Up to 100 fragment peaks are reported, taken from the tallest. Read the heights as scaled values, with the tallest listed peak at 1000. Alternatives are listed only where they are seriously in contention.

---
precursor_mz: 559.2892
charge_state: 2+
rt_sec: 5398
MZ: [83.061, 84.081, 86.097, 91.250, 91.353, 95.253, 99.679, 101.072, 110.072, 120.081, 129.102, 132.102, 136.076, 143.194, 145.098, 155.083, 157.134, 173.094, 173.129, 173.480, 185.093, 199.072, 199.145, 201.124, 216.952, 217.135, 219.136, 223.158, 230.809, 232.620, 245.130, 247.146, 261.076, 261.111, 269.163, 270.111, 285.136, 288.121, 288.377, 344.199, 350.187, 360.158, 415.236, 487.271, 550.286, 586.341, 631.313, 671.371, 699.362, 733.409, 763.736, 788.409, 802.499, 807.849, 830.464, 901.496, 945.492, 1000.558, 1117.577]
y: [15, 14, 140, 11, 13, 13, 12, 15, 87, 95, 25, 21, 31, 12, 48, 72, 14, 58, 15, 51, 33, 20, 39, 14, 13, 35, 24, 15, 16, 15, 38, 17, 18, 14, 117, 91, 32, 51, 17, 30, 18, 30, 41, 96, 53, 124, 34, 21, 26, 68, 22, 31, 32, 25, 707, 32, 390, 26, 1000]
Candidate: ATDPFVAFHI
Estimated confidence: confident
Modifications: none
Elemental formula: C54H76N12O14
Theoretical neutral mass: 1116.5604 Da
Error: +3.1 ppm
Backbone bonds with an ion: 7 of 9
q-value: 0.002
From protein: Acyl-CoA (8-3)-desaturase (FADS1, O60427)
Position in protein: 67-76
Explained peaks: 1117.577 is precursor | 830.464 is y7 | 945.492 is y8 | 86.097 is immonium L/I | 586.341 is y5 | 269.163 is y2 | 487.271 is y4 | 120.081 is immonium F | 270.111 is b3-18 | 110.072 is immonium H | 155.083 is b2-18 | 733.409 is y6 | 173.094 is b2 | 550.286 is precursor-18^2+ | 288.121 is b3 | 145.098 is a2 | 415.236 is int. PFVA | 245.130 is int. PF | 217.135 is int. PF-28 | 631.313 is b6 | 285.136 is int. FH | 360.158 is int. DPF | 344.199 is int. PFV | 132.102 is y1 | 247.146 is int. FV

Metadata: Source organism: Homo sapiens. Recorded for this sample: run type: fraction series; strain: SK-N-MC expressing HLA-A*02:01; material: cells; health: Ewing sarcoma; treatment: untreated; extract: HLA class I peptides (bb7.2 immunoprecipitation); fraction: 8. Sample preparation did not include digestion with a protease. Source instrument: Orbitrap Fusion.